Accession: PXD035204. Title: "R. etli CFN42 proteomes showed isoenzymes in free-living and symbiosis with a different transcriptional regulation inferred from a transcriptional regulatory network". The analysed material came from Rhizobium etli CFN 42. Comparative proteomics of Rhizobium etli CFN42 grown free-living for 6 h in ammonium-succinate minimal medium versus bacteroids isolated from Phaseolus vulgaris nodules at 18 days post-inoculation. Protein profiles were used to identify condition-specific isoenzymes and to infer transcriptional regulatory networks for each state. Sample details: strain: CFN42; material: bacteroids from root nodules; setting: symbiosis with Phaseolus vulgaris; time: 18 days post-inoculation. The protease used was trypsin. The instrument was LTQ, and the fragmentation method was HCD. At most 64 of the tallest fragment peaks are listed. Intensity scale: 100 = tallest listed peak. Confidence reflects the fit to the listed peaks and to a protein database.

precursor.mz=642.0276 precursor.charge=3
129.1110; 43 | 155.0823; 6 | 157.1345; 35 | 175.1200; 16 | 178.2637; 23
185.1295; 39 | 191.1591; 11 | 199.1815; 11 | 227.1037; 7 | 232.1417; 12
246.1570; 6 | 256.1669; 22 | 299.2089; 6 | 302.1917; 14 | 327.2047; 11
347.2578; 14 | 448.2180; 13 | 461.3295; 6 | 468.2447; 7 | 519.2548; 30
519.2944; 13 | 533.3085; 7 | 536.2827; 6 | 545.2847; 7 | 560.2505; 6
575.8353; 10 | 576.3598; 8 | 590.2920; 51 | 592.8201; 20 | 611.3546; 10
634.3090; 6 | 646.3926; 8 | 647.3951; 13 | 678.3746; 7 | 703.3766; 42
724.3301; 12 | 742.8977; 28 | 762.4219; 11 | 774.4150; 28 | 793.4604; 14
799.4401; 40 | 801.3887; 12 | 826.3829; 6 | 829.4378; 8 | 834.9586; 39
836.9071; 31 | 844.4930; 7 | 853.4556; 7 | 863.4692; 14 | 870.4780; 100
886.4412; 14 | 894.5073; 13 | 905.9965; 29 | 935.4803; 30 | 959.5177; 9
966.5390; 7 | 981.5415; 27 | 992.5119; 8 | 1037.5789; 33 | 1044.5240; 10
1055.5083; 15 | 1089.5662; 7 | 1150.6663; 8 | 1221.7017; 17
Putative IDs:
1) LAAALERPSQIAIAASEGR | 99%
Modifications: none
Intensity explained: 57%
Cleavages seen: 14 of 18
Source protein: Molybdopterin-guanine dinucleotide biosynthesis protein (mobA, Q2K7K0)
Protein positions: 84-102
Species: Rhizobium etli
Precursor neutral mass: 1923.061 Da
Labelled peaks:
129.1110; 43 (?) | 155.0823; 6 (?) | 157.1345; 35 (a2) | 175.1200; 16 (y1) | 178.2637; 23 (?)
185.1295; 39 (b2) | 191.1591; 11 (?) | 199.1815; 11 (?) | 227.1037; 7 (?) | 232.1417; 12 (y2)
246.1570; 6 (?) | 256.1669; 22 (b3) | 299.2089; 6 (a4) | 302.1917; 14 (?) | 327.2047; 11 (b4)
347.2578; 14 (?) | 448.2180; 13 (y4) | 461.3295; 6 (?) | 468.2447; 7 (?) | 519.2548; 30 (y5)
519.2944; 13 (b10++) | 533.3085; 7 (?) | 536.2827; 6 (?) | 545.2847; 7 (?) | 560.2505; 6 (?)
575.8353; 10 (b11++) | 576.3598; 8 (?) | 590.2920; 51 (y6) | 592.8201; 20 (?) | 611.3546; 10 (b12++)
634.3090; 6 (?) | 646.3926; 8 (?) | 647.3951; 13 (?) | 678.3746; 7 (y13++) | 703.3766; 42 (y7)
724.3301; 12 (?) | 742.8977; 28 (y14++) | 762.4219; 11 (?) | 774.4150; 28 (y8) | 793.4604; 14 (?)
799.4401; 40 (y15++) | 801.3887; 12 (?) | 826.3829; 6 (?) | 829.4378; 8 (?) | 834.9586; 39 (y16++)
836.9071; 31 (?) | 844.4930; 7 (?) | 853.4556; 7 (?) | 863.4692; 14 (?) | 870.4780; 100 (y17++)
886.4412; 14 (?) | 894.5073; 13 (?) | 905.9965; 29 (y18++) | 935.4803; 30 (?) | 959.5177; 9 (?)
966.5390; 7 (?) | 981.5415; 27 (?) | 992.5119; 8 (?) | 1037.5789; 33 (b10) | 1044.5240; 10 (?)
1055.5083; 15 (?) | 1089.5662; 7 (?) | 1150.6663; 8 (b11) | 1221.7017; 17 (b12)